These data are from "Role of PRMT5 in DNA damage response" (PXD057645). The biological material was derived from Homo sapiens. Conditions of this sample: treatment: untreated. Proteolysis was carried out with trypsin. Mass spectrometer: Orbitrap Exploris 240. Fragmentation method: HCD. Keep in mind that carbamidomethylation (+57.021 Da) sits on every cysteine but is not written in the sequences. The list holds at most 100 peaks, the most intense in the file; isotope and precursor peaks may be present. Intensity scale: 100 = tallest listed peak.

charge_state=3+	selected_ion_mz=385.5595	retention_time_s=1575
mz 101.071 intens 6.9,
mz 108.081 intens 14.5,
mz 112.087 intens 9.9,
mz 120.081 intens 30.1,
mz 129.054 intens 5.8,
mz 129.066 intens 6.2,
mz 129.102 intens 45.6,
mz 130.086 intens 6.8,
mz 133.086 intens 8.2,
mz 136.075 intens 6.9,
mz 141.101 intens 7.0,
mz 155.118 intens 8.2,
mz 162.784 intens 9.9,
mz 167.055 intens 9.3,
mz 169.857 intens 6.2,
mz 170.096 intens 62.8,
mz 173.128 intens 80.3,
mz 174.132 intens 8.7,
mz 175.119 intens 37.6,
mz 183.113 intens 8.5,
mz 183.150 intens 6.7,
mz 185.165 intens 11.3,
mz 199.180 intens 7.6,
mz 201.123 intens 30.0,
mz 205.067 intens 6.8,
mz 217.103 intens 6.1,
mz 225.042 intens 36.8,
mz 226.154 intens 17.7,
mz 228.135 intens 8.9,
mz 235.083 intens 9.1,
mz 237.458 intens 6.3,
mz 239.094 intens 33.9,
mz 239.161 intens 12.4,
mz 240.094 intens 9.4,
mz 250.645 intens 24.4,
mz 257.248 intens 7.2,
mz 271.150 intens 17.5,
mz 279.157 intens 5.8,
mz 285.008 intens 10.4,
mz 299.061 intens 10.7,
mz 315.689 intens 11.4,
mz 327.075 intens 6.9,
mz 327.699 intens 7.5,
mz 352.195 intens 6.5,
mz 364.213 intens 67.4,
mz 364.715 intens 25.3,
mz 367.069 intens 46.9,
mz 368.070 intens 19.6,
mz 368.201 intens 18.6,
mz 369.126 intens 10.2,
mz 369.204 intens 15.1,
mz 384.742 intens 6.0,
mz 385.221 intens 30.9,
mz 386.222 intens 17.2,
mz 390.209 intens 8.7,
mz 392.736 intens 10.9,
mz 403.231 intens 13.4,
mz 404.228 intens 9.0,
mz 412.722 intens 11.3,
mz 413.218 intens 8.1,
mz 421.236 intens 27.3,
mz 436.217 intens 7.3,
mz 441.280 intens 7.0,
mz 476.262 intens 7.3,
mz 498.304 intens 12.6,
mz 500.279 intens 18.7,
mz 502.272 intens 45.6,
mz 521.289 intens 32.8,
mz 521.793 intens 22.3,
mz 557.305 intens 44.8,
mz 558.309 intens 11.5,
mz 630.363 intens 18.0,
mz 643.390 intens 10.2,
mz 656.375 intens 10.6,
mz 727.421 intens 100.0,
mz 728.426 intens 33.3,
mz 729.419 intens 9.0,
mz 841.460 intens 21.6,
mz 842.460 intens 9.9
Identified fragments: immonium R-NH3 at 112.087 | a2+ at 173.128 | a2+ 13C at 174.132 | y1+ at 175.119 | b2-H2O+ at 183.113 | b2+ at 201.123 | y2-H2O+ at 271.150 | y5++ at 315.689 | y6++ at 364.213 | y6++ 13C at 364.715 | y7-NH3++ at 412.722 | y7++ at 421.236 | y4+ at 502.272 | y9++ at 521.289 | y9++ 13C at 521.793 | y5+ at 630.363 | y6+ at 727.421 | y6+ 13C at 728.426 | y7+ at 841.460 | y7+ 13C at 842.460
Leading candidate: LSLNPKNVNR, 99%
Elemental formula: C49H87N17O15; Calculated mass: 1153.6568 Da; Bond coverage: 7 of 9; Protein: Protein RRP5 homolog (PDCD11, Q14690); Residues: 168-177; Protein's organism: Homo sapiens; Neutral mass: 1153.657 Da; Stretches of unproven order: N7-N9